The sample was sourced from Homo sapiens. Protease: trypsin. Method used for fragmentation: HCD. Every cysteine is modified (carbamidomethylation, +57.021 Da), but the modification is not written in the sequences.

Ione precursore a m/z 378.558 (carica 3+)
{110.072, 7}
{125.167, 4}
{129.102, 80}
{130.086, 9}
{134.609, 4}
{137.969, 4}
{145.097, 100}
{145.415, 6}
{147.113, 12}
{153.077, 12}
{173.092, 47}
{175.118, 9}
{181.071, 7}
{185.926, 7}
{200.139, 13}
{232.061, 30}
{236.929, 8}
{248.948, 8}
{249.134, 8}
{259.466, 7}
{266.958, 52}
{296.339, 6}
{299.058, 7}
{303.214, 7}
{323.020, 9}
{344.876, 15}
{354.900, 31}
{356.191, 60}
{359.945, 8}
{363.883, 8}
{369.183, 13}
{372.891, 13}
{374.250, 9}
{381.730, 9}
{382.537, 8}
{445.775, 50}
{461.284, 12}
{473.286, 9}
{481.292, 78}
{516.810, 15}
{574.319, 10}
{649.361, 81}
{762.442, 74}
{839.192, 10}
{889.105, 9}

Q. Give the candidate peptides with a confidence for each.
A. TAAKLSTSAKR
Match probability: 99%
Next best: nothing close

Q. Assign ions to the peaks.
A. a2 145.097, y6 649.361, y9 2+ 481.292, y7 762.442, y8 2+ 445.775, b2 173.092, y10 2+ 516.810, y10 3+ 344.876, internal AK 200.139, y4 461.284, y7 2+ 381.730, y1 175.118, y3 374.250, y2 303.214